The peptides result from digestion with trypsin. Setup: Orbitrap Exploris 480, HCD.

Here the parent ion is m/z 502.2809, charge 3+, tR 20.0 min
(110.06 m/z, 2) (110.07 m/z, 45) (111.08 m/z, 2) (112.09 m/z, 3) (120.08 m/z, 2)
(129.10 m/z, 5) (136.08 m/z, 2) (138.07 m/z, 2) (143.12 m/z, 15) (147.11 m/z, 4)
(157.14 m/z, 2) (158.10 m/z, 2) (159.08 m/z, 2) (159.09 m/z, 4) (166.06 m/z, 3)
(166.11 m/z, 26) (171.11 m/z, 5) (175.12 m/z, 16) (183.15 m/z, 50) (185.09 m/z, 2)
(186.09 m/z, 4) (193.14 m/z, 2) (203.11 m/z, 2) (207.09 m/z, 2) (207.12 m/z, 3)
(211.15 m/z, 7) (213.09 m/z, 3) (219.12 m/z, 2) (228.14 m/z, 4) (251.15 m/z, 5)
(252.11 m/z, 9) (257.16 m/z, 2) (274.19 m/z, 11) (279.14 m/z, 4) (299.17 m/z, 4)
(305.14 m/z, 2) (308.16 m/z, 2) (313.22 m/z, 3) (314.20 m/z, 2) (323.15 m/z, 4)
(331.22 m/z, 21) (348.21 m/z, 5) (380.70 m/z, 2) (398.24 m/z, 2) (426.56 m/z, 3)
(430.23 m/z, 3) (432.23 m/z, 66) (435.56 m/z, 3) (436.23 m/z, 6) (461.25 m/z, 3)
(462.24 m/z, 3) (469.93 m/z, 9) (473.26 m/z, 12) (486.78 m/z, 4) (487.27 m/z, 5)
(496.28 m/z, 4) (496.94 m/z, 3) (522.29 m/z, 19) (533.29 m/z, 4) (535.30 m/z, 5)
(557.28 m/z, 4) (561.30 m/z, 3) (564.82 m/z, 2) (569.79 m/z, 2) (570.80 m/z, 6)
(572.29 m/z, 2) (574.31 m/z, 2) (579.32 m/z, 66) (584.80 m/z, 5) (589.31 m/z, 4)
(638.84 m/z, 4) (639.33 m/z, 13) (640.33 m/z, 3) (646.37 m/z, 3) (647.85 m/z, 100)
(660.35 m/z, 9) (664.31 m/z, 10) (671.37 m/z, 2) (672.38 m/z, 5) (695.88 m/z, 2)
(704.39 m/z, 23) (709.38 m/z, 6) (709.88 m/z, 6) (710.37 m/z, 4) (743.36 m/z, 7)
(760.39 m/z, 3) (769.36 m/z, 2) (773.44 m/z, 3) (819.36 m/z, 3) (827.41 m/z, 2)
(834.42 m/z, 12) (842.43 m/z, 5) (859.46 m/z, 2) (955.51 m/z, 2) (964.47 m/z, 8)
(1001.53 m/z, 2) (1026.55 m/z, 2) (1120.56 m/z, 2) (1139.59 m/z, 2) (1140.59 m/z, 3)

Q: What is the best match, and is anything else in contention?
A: PIHNAIVWQDRR
Reliability: very strong, 99%
Competing matches: none

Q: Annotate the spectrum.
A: 110.07 (H immonium), 111.08 (H immonium isotope), 112.09 (R-NH3 immonium), 158.10 (y1-NH3), 159.09 (W immonium), 166.11 (y2(2+)), 175.12 (y1), 183.15 (a2), 186.09 (int. NA), 193.14 (b2-H2O), 211.15 (b2), 251.15 (int. IH), 252.11 (int. HN), 279.14 (y4-NH3(2+)), 299.17 (int. NAI), 314.20 (y2-NH3), 323.15 (int. HNA), 331.22 (y2), 348.21 (b3), 380.70 (y5(2+)), 398.24 (int. NAIV), 430.23 (y6(2+)), 432.23 (y10(3+)), 436.23 (int. IHNA), 462.24 (b4), 469.93 (y11(3+)), 486.78 (y7(2+)), 496.28 (p-H2O(3+)), 522.29 (y8(2+)), 533.29 (b5), 557.28 (y4-NH3), 570.80 (y9-NH3(2+)), 574.31 (y4), 579.32 (y9(2+)), 638.84 (y10-H2O(2+)), 639.33 (y10-NH3(2+)), 646.37 (b6), 647.85 (y10(2+)), 695.88 (y11-NH3(2+)), 704.39 (y11(2+)), 743.36 (y5-NH3), 760.39 (y5), 842.43 (y6-NH3), 859.46 (y6), 955.51 (y7-NH3), 1026.55 (y8-NH3), 1140.59 (y9-NH3)